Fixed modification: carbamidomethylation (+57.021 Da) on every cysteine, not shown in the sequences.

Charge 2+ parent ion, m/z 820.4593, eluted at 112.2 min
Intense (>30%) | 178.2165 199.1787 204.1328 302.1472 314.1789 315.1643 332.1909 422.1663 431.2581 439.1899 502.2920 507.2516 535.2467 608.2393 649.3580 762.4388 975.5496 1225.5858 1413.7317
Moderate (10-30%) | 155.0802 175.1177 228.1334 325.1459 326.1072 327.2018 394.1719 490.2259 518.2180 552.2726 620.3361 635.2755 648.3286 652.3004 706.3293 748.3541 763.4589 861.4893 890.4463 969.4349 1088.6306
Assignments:
199.1787,a2
204.1328,y2
228.1334,internal NI
314.1789,y3-H2O
315.1643,y3-NH3
325.1459,internal ID(-18.01)N
326.1072,internal D(-18.01)NN
332.1909,y3
431.2581,y4
439.1899,internal ID(-18.01)NN
502.2920,y5
535.2467,b5-NH3
552.2726,b5
648.3286,b6-NH3
649.3580,y6
762.4388,y7
975.5496,y9
1088.6306,y10
1413.7317,y13
Hits:
1. LID(-18.01)NNINVIFAVQGK: fairly confident
Calculated monoisotopic mass: 1638.9093 Da; Bond coverage: 9 of 14; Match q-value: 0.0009; Protein's organism: Homo sapiens

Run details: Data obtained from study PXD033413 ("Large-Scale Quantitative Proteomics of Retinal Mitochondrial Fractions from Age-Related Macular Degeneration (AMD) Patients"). The sample was sourced from Homo sapiens. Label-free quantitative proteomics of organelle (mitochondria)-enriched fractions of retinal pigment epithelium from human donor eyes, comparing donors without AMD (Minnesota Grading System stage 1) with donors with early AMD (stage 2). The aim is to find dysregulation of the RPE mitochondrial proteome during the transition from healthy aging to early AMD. The sample: material: retinal pigment epithelium, organelle-enriched fraction; clinical group: early AMD (Minnesota Grading System stage 2). Peptides were produced with trypsin as the protease. These spectra were measured on Orbitrap Fusion Lumos.